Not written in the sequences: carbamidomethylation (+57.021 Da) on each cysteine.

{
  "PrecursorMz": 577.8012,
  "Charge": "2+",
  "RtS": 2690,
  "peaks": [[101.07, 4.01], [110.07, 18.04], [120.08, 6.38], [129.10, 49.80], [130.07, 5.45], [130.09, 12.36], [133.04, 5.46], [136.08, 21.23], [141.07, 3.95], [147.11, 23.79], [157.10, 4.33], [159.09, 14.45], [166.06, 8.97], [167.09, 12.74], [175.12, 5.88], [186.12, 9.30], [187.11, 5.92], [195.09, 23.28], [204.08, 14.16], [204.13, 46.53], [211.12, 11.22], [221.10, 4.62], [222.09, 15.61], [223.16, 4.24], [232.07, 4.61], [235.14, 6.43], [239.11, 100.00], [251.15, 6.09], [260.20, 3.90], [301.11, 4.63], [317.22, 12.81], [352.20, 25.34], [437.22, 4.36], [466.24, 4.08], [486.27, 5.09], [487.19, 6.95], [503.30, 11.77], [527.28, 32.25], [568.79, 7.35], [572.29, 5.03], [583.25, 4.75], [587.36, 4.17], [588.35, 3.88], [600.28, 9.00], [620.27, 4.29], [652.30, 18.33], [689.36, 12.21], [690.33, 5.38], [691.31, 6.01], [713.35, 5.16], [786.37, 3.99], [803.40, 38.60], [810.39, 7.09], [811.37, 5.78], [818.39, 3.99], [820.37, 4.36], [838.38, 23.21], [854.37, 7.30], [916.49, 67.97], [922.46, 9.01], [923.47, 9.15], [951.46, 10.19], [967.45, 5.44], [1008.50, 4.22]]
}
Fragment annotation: 239.11 [b2] | 916.49 [y8] | 129.10 [y1-H2O] | 204.13 [y2] | 803.40 [y7] | 527.28 [y9++] | 352.20 [b3] | 147.11 [y1] | 838.38 [b7] | 652.30 [b6] | 110.07 [imm H] | 159.09 [imm W] | 317.22 [y3] | 130.09 [y1-NH3] | 689.36 [y6] | 503.30 [y4] | 211.12 [a2] | 951.46 [b8] | 186.12 [y2-H2O] | 923.47 [a8] | 568.79 [prec-H2O++] | 810.39 [a7] | 487.19 [int NGEW] | 251.15 [int HI] | 187.11 [y2-NH3] | 486.27 [y4-NH3] | 301.11 [int NGE] | 221.10 [b2-H2O] | 820.37 [b7-H2O] | 223.16 [int HI-CO] | 1008.50 [b9] | 466.24 [b4] | 786.37 [y7-NH3]
Proposed peptide: THINGEWIGK, 0.99
Calculated monoisotopic mass: 1153.5880 Da
Intensity explained: 73%
Bond coverage: 8 of 9
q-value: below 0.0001
Taxon: Bacteroides intestinalis
Neutral mass: 1153.588 Da
Residues the ladder does not order: G5-E6

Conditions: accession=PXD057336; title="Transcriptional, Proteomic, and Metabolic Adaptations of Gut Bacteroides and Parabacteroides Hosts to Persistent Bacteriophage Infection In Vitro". Digested with trypsin. Data were collected with HCD fragmentation on Orbitrap Exploris 480.